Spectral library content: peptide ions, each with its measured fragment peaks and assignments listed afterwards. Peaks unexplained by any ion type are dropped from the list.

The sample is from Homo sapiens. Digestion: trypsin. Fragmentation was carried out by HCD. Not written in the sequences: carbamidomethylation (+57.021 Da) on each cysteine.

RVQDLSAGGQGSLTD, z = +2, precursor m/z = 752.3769
235.09;10000 = y2
770.42;6660 = b7
612.35;6426 = b5
499.26;5073 = b4
1012.52;5063 = b10
1156.57;4819 = b12
535.27;4631 = b11(2+)
1138.56;4307 = b12-18
827.44;4268 = b8
699.38;4138 = b6
884.46;3442 = b9
215.14;3105 = internal LT
1269.66;2808 = b13
1069.54;2734 = b11
1241.66;2512 = a13
569.79;2491 = b12-18(2+)
799.45;2266 = a8
217.08;2100 = y2-18
359.19;1859 = internal GSLT
984.53;1759 = a10
384.24;1719 = b3
186.09;1715 = internal GQ
1128.58;1582 = a12
330.17;1511 = y3-18
526.27;1509 = b11-18(2+)
243.11;1366 = internal GGQ
442.73;1326 = b9(2+)
685.86;1283 = b14(2+)
414.22;1235 = b8(2+)
187.14;1177 = internal LT-28
506.76;1149 = b10(2+)
743.37;1115 = parent-18(2+)
474.22;1098 = y5-18
578.79;911 = b12(2+)
201.12;907 = internal LS
681.37;811 = b6-18
348.18;800 = y3
626.33;791 = b13-18(2+)
417.20;780 = y4-18
Confidence: 99%

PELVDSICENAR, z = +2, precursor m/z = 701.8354
227.10;10000 = b2
964.42;6235 = y8
340.19;5811 = b3
199.11;4224 = a2
849.39;3926 = y7
1063.49;3660 = y9
1176.57;3071 = y10
175.12;2546 = y1
649.27;1868 = y5
762.36;1088 = y6
1305.61;960 = y11
102.06;893 = imm(E)
411.26;774 = a4
439.26;642 = b4
112.09;625 = imm(R-17)
360.20;621 = y3
201.12;506 = internal SI
489.24;461 = y4
158.09;437 = y1-17
215.14;424 = internal EL-28
243.14;417 = internal EL
693.34;407 = parent-18(2+) M+1
692.84;364 = parent-18(2+)
Confidence: 99%